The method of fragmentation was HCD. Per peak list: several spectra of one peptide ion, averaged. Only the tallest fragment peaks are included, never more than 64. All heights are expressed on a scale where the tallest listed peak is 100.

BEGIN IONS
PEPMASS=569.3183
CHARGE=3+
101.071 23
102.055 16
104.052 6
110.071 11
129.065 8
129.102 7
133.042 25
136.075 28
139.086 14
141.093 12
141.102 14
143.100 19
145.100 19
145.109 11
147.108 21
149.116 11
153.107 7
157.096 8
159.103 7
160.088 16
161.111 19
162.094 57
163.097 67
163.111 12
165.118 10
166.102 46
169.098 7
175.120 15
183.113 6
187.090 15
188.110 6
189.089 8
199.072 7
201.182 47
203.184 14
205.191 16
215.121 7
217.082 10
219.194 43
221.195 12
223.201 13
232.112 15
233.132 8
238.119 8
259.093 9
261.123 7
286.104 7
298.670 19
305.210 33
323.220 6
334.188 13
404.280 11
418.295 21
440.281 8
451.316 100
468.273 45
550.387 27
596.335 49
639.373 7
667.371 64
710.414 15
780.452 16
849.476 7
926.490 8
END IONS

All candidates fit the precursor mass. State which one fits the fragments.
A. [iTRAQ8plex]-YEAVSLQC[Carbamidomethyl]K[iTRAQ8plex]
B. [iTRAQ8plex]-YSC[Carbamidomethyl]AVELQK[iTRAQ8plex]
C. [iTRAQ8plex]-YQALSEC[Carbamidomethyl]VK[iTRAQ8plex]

Option C. How many b and y ions does each candidate match? 2 for A, 2 for B and 8 for C.

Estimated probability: 0.99
Peak identities: imm. Q = 101.071 | imm. E = 102.055 | imm. C(cam) = 133.042 | imm. Y = 136.075 | intact tag = 305.210 | a1 = 440.281 | y1 = 451.316 | b1 = 468.273 | y2 = 550.387 | b2 = 596.335 | a3 = 639.373 | b3 = 667.371 | y3 = 710.414 | b4 = 780.452 | b5-H2O = 849.476 | y5 = 926.490